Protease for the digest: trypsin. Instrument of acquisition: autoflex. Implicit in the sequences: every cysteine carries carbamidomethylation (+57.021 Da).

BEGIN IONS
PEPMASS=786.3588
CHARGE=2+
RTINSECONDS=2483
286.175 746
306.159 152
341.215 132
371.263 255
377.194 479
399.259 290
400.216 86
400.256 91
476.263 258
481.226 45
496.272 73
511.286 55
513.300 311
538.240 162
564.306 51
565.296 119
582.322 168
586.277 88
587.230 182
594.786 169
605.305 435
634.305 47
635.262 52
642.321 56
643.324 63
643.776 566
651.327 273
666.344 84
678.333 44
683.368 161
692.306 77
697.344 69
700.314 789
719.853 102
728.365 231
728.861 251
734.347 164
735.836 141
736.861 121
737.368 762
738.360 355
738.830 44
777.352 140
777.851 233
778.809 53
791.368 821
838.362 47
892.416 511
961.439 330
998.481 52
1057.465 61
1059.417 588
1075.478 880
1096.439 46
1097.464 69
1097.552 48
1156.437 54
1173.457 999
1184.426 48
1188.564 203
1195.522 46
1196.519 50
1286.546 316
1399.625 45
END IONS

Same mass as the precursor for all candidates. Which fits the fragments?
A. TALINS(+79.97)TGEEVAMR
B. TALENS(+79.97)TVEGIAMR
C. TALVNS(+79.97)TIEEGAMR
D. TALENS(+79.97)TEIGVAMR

TALINS(+79.97)TGEEVAMR, option A.

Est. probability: 99%
Fragment ions: 1173.457 -> y10 | 1075.478 -> y10-H3PO4 | 791.368 -> y7 | 700.314 -> y12^2 | 737.368 -> parent-H3PO4^2 | 286.175 -> b3 | 1059.417 -> y9 | 643.776 -> y11^2 | 892.416 -> y8 | 377.194 -> y3 | 605.305 -> y5 | 961.439 -> y9-H3PO4 | 1286.546 -> y11 | 513.300 -> b5 | 399.259 -> b4 | 651.327 -> y12-H3PO4^2 | 476.263 -> y4 | 371.263 -> a4 | 777.851 -> parent-NH3^2 | 1188.564 -> y11-H3PO4 | 587.230 -> y10^2 | 594.786 -> y11-H3PO4^2 | 582.322 -> b6-H3PO4 | 734.347 -> y6 | 538.240 -> y10-H3PO4^2 | 683.368 -> b7-H3PO4 | 306.159 -> y2 | 735.836 -> y13^2 | 777.352 -> parent-H2O^2 | 341.215 -> internal-LIN | 496.272 -> b5-NH3 | 1156.437 -> y10-NH3 | 998.481 -> b10-H3PO4 | 635.262 -> y11-NH3^2 | 1196.519 -> b11+i | 1097.552 -> b11-H3PO4 | 838.362 -> b8 | 1096.439 -> b10 | 1195.522 -> b11 | 481.226 -> y9-H3PO4^2 | 1399.625 -> y12